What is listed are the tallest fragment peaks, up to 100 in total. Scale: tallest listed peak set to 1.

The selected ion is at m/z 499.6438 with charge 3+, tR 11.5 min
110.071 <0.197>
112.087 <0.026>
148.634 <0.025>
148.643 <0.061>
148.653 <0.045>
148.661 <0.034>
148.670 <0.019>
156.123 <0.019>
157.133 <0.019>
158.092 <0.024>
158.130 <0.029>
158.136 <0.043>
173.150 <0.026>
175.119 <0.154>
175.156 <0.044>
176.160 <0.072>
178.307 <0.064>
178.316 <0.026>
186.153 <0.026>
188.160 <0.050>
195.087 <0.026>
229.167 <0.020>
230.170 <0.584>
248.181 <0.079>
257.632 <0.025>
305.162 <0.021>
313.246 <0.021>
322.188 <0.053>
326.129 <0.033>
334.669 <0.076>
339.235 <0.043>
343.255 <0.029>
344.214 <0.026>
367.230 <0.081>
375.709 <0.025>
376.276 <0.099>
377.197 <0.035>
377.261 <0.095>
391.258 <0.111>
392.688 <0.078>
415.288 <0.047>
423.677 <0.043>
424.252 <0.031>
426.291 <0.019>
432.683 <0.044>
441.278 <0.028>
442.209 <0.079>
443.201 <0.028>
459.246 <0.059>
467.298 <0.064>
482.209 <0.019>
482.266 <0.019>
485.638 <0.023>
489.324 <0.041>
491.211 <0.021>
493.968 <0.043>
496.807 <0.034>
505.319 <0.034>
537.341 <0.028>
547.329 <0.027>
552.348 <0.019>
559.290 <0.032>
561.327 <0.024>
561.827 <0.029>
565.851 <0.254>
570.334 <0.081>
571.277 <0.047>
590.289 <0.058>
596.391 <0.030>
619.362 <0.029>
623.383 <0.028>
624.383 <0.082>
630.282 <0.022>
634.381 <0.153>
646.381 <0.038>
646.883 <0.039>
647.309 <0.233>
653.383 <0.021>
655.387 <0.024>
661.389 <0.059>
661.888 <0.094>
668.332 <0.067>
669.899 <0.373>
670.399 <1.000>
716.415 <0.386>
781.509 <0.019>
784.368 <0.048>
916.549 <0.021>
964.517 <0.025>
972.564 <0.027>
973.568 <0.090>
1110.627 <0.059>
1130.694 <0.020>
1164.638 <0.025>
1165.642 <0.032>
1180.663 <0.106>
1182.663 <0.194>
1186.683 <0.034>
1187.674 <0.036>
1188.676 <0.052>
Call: (tmt)-HGK(tmt)PNEK(tmt)
How sure: high
Alternatives: none close
Mods: a TMT 6/10/11-plex tag on the N-terminus, a TMT 6/10/11-plex tag on K3 and a TMT 6/10/11-plex tag on K7; Chemical formula: C58[13C]12H116N15[15N]3O17; Theoretical neutral mass: 1495.9079 Da; Mass error: +1.1 ppm; Intensity explained: 28%; Bonds covered: 6 of 6; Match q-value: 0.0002; Neutral mass: 1495.910 Da; Stretches of unproven order: none
Annotated peaks: 110.07 -> imm. H, 230.17 -> whole tag, 339.24 -> a1, 367.23 -> b1, 376.28 -> y1, 391.26 -> b3²⁺, 424.25 -> b2, 493.97 -> precursor-NH3³⁺, 496.81 -> b5²⁺, 505.32 -> y2, 537.34 -> y5²⁺, 561.33 -> b6²⁺, 561.83 -> b6²⁺ M+1, 565.85 -> y6²⁺, 619.36 -> y3, 716.42 -> y4, 781.51 -> b3, 1130.69 -> y6

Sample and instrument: The sample is from Arabidopsis thaliana. Recorded for this sample: strain: Col-4; material: seedlings; genotype: wild type; medium: half-strength Murashige and Skoog, 1% sucrose, agar; fraction: 5. Digestion of the proteins employed trypsin. Fragmentation was carried out by HCD, with Orbitrap Fusion Lumos as the instrument.